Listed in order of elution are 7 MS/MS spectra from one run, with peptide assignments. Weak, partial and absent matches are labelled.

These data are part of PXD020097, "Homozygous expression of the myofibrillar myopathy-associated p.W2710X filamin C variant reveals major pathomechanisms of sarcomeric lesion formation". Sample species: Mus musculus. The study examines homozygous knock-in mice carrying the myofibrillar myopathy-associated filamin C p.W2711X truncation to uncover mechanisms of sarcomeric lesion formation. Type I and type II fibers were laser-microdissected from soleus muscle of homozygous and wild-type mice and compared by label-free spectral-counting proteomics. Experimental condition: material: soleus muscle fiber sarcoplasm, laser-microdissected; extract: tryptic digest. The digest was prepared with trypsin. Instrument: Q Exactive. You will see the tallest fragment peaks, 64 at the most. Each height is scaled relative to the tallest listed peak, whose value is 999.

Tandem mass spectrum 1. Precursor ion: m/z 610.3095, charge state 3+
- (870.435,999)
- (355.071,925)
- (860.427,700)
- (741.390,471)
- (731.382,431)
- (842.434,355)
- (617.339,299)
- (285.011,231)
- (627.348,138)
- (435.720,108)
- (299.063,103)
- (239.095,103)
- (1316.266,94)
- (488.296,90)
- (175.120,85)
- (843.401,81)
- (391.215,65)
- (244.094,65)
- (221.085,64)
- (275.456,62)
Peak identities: 175.120 -> y1 | 244.094 -> internal EN | 435.720 -> b7^2+ | 488.296 -> y3 | 617.339 -> y4 | 627.348 -> b5 | 731.382 -> y5 | 741.390 -> b6 | 843.401 -> y6-NH3 | 860.427 -> y6 | 870.435 -> b7
Proposed sequence: VRELENEVENEQK[Carbamidomethyl]R (65%) / VRELENEVENE[Carbamidomethyl]QKR (5%) / something unlisted (30%)
The site of the modification is ambiguous.

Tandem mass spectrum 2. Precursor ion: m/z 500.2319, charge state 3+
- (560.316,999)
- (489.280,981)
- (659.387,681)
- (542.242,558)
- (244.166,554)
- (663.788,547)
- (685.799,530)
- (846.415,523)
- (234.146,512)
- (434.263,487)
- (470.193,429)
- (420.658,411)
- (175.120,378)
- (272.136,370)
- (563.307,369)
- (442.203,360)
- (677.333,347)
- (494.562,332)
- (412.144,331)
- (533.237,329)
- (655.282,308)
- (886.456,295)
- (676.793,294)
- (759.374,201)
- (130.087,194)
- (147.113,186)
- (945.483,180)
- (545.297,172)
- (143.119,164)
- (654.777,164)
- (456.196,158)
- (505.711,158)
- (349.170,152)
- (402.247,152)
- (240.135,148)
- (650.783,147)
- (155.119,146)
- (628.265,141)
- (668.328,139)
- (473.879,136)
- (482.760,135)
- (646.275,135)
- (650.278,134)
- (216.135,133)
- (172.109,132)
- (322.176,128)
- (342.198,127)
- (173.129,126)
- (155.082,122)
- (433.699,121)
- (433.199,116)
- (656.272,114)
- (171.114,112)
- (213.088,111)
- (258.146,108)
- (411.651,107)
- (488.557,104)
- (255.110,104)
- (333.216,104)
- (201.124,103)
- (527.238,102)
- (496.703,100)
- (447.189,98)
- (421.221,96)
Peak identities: 143.119 -> internal VA-CO | 171.114 -> internal VA | 173.129 -> internal SL-CO | 175.120 -> y1 | 201.124 -> internal SL | 240.135 -> internal VAS-H2O | 258.146 -> internal VAS | 272.136 -> y2-NH3 | 402.247 -> y3 | 411.651 -> b8-H2O^2+ | 412.144 -> b8-NH3^2+ | 420.658 -> b8^2+ | 433.199 -> y8-H2O^2+ | 433.699 -> y8-H2O^2+ 13C | 442.203 -> y8^2+ | 470.193 -> b9^2+ | 489.280 -> y4 | 494.562 -> prec-NH3^3+ | 496.703 -> b10-H2O^2+ | 505.711 -> b10^2+ | 533.237 -> y10-H2O^2+ | 542.242 -> y10^2+ | 560.316 -> y5 | 650.278 -> y12^2+ | 650.783 -> y12^2+ 13C | 659.387 -> y6 | 676.793 -> y13-H2O^2+ | 685.799 -> y13^2+
Proposed sequence: KATDAEADVASLNR with a calcium ion in place of two protons (+37.947 Da); the site is not settled (90%)

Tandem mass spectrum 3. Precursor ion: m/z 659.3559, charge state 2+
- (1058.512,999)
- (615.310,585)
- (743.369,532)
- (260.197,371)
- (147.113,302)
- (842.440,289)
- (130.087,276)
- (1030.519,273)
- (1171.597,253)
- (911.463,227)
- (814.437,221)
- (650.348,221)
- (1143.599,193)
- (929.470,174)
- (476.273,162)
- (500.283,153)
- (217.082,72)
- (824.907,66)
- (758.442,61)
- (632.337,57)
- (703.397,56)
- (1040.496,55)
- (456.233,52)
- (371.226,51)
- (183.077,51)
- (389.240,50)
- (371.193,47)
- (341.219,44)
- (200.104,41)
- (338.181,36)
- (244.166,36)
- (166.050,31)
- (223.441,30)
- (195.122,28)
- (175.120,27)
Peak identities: 130.087 -> y1-NH3 | 147.113 -> y1 | 217.082 -> internal SE | 260.197 -> y2 | 371.226 -> y3-H2O | 389.240 -> y3 | 456.233 -> b8-H2O^2+ | 476.273 -> y4 | 500.283 -> b4 | 615.310 -> b5 | 650.348 -> prec-H2O^2+ | 703.397 -> y6 | 743.369 -> b6 | 814.437 -> a7 | 842.440 -> b7 | 911.463 -> b8-H2O | 929.470 -> b8 | 1030.519 -> a9 | 1040.496 -> b9-H2O | 1058.512 -> b9 | 1143.599 -> y10-H2O | 1171.597 -> b10
Proposed sequence: RTLEDQVSELK (99%)
Chemical formula: C55H96N16O21
Peptide ends: one end was not made by the enzyme

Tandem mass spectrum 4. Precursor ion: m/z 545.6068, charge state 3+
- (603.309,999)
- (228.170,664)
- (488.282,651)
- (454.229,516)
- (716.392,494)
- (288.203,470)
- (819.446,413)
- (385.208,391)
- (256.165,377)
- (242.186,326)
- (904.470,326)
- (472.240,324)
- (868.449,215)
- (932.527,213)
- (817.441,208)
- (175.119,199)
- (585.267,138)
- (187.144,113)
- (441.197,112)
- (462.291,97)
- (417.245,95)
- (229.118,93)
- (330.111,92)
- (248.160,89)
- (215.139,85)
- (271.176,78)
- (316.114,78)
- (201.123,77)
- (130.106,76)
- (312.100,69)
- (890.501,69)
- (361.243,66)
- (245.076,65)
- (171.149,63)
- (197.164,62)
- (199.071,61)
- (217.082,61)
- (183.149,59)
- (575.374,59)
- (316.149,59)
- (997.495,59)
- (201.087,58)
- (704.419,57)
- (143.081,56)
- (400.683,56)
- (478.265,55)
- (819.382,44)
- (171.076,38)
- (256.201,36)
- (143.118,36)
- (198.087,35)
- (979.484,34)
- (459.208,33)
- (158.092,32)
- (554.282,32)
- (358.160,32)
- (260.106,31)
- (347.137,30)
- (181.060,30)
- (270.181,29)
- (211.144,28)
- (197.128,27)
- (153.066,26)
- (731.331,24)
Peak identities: 158.092 -> y1-NH3 | 175.119 -> y1 | 187.144 -> internal TL-CO | 197.128 -> internal TL-H2O | 199.071 -> internal ES-H2O | 201.087 -> internal AE | 201.123 -> internal VE-CO | 215.139 -> internal TL | 217.082 -> internal ES | 228.170 -> a2 | 229.118 -> internal VE | 256.165 -> b2 | 260.106 -> internal MQ | 271.176 -> y2-NH3 | 288.203 -> y2 | 316.114 -> internal DAE | 316.149 -> internal VES | 347.137 -> internal SMQ | 385.208 -> b3 | 417.245 -> y3 | 454.229 -> b4-H2O | 472.240 -> b4 | 488.282 -> y4 | 585.267 -> b5-H2O | 603.309 -> y5 | 716.392 -> y6 | 731.331 -> b6 | 817.441 -> y7 | 904.470 -> y8
Proposed sequence: [Carbamidomethyl]-VVESMQSTLDAEIR (75%) / something unlisted (25%)

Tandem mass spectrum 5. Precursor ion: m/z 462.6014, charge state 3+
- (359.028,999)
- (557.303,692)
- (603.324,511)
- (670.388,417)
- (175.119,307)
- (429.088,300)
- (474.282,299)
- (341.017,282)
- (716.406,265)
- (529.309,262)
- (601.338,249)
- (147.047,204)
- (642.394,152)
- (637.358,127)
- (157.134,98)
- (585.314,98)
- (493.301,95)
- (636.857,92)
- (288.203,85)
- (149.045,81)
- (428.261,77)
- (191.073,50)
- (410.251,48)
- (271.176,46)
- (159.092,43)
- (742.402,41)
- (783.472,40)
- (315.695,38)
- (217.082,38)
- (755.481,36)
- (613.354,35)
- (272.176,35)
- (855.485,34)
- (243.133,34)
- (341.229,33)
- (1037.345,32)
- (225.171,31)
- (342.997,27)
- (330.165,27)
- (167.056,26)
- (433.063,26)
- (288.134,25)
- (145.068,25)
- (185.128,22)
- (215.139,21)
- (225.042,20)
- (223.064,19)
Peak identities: 157.134 -> internal LA-CO | 159.092 -> W immonium | 175.119 -> y1 | 185.128 -> internal LA | 215.139 -> internal EL-CO | 217.082 -> internal SE | 243.133 -> internal EL | 271.176 -> y2-NH3 | 288.203 -> y2 | 330.165 -> internal SEL | 341.229 -> b3 | 410.251 -> b4-H2O | 428.261 -> b4 | 474.282 -> y3 | 529.309 -> a5 | 557.303 -> b5 | 585.314 -> y4-H2O | 603.324 -> y4 | 642.394 -> a6 | 670.388 -> b6 | 716.406 -> y5 | 755.481 -> a7 | 783.472 -> b7
Proposed sequence: RLASELLEWIR (99%)
Chemical formula: C63H104N18O17
Protein: Alpha-actinin-2 (Actn2, Q9JI91)
Protein positions: 288-298
Peptide ends: one end was not made by the enzyme

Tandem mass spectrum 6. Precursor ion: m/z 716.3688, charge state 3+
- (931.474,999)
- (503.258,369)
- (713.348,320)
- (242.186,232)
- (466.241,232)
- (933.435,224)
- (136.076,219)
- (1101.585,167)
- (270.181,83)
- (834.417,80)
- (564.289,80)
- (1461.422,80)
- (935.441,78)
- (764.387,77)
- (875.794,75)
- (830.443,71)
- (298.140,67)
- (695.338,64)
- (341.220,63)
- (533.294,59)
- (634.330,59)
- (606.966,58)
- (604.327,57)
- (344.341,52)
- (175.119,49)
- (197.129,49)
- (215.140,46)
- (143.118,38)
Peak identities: 136.076 -> Y immonium | 242.186 -> a2 | 270.181 -> b2 | 298.140 -> internal PAE | 341.220 -> b3 | 466.241 -> y9^2+ | 533.294 -> y5 | 695.338 -> b6-H2O | 713.348 -> b6 | 834.417 -> y8 | 931.474 -> y9 | 933.435 -> b8 | 1101.585 -> y11
Proposed sequence: [Carbamidomethyl]-VLAENEYGIGLPAETAESVK (40%) / something unlisted (60%)

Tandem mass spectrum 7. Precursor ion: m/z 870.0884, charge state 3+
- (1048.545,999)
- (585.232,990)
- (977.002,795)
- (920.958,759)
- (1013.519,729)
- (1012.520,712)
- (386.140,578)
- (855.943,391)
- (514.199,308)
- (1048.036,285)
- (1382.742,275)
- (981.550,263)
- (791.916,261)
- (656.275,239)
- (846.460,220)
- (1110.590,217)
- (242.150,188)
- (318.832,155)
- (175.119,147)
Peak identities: 175.119 -> y1 | 242.150 -> internal LQ | 386.140 -> b3 | 514.199 -> b4 | 585.232 -> b5 | 656.275 -> b6 | 855.943 -> y15^2+ | 977.002 -> y17^2+ | 981.550 -> y8 | 1012.520 -> y18^2+ | 1048.036 -> y19^2+ | 1110.590 -> y9
Proposed sequence: C[Pyro-carbamidomethyl]ELQAALEEAEASLEHEEGKILR (20%) / C[Pyro-carbamidomethyl]EIQAALEEAEASLEHEEGKILR (20%) / something unlisted (60%)
I/L variants: identical fragment masses.